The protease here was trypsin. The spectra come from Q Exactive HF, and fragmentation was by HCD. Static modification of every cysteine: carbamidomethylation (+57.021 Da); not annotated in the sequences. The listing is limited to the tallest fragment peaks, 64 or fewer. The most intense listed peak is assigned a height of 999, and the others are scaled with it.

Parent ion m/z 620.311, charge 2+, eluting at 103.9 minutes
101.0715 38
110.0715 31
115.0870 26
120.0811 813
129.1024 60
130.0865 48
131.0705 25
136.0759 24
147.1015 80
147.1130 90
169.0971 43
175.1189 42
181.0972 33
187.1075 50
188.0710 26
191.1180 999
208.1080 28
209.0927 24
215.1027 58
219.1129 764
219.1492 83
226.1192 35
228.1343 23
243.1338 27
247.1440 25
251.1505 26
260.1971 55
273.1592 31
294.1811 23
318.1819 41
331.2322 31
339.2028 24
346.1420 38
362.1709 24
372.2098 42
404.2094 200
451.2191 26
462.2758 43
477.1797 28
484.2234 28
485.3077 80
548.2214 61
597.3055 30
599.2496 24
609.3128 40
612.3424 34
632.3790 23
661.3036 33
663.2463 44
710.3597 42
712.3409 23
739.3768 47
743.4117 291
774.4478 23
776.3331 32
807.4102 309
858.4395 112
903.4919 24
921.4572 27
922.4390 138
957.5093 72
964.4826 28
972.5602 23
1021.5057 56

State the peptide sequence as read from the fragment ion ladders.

Precursor record: m/z 620.311 | charge 2+ | neutral mass 1238.607 Da.

From the C-terminus, the y series, with water plus one proton (19.018) as its origin:
y1 147.1130: +128.0952 = K
y2 260.1971: +113.0841 = L/I
y3 331.2322: +71.0351 = A
y4 462.2758: +131.0436 = M
y5 609.3128: +147.0370 = M(+15.99)
y6 710.3597: +101.0469 = T
y7 807.4102: +97.0505 = P
y8 922.4390: +115.0288 = D
y9 1021.5057: +99.0667 = V
The gap from the last y ion to the whole peptide (MH+) is 218.11, which corresponds to a gap that fits A + F (order open)

Here is the b series, read from the N-terminus and starting from a proton (1.007):
b2 219.1129: +218.1056 = a gap that fits A + F (order open)
b3 318.1819: +99.0690 = V

The steps fix [gap 218.1056]VDPTM(ox)MALK, where a mass stands for residues that they leave open. I and L are not distinguished.

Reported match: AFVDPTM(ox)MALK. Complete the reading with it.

AF weighs 218.106, for the gap of 218.1056.
Total: 1238.604 Da calculated, 1238.607 Da from the precursor.

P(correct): 95%
Marked peaks: [(191.1180, "a(2)"), (120.0811, "immonium F"), (219.1129, "b(2)"), (807.4102, "y(7)"), (743.4117, "y(7)-CH4SO"), (404.2094, "y(7)²⁺"), (922.4390, "y(8)"), (858.4395, "y(8)-CH4SO"), (147.1130, "y(1)"), (219.1492, "internal FV-CO"), (957.5093, "y(9)-CH4SO"), (548.2214, "internal PTM(ox)MA"), (129.1024, "y(1)-H2O"), (215.1027, "internal VD"), (1021.5057, "y(9)"), (260.1971, "y(2)"), (187.1075, "internal VD-CO"), (130.0865, "y(1)-NH3"), (462.2758, "y(4)"), (372.2098, "y(7)-CH4SO²⁺"), (710.3597, "y(6)"), (318.1819, "b(3)"), (609.3128, "y(5)"), (346.1420, "internal PTM(ox)"), (661.3036, "internal PTM(ox)MAL"), (331.2322, "y(3)"), (247.1440, "internal FV"), (362.1709, "internal FVD")]